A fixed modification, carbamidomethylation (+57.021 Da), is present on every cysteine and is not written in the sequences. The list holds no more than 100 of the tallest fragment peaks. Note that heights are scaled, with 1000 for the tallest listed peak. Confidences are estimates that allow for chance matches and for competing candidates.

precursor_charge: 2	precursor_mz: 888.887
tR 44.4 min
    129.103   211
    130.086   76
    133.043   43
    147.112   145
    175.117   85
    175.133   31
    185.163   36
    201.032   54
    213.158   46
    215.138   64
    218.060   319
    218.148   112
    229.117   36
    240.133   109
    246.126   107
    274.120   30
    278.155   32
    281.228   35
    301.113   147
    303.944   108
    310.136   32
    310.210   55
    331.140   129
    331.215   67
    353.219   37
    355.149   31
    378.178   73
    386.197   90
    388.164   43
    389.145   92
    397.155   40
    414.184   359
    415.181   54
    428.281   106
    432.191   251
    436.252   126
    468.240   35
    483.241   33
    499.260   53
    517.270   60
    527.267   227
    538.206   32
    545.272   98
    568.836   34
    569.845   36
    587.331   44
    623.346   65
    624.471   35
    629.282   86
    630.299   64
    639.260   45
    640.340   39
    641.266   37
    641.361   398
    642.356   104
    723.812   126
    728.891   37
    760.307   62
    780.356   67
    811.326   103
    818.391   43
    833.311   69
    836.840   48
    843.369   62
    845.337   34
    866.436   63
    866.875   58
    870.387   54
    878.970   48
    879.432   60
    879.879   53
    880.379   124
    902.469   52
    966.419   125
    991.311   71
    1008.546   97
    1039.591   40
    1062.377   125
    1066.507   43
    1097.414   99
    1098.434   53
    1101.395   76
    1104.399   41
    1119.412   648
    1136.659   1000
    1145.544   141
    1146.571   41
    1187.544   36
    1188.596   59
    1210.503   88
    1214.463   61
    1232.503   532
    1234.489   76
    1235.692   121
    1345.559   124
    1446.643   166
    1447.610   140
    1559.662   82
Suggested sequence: GCITIIGGGDTATCCAK, carrying a sodium ion in place of a proton (+21.982 Da) at an undetermined site
Confidence: 0.90
Organism: Mus musculus; Observed mass: 1775.759 Da
Assigned peaks:
* 129.103 = y1-H2O
* 130.086 = y1-NH3
* 133.043 = C(cam) immonium
* 147.112 = y1
* 218.060 = b2
* 218.148 = y2
* 331.140 = b3
* 378.178 = y3
* 414.184 = b4-H2O
* 432.191 = b4
* 527.267 = b5-H2O
* 538.206 = y4
* 545.272 = b5
* 639.260 = y5
* 640.340 = b6-H2O
* 723.812 = y14++
* 780.356 = y15++
* 811.326 = y7
* 879.879 = precursor-H2O++
* 880.379 = precursor-NH3++
* 966.419 = b10
* 1062.377 = y10
* 1101.395 = y11-H2O
* 1119.412 = y11
* 1214.463 = y12-H2O
* 1232.503 = y12
* 1345.559 = y13
* 1446.643 = y14

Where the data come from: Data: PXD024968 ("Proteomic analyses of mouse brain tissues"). Sampled organism(s): Mus musculus. Enzyme: trypsin. The fragmentation method was HCD, and the measurements were made on Q Exactive HF.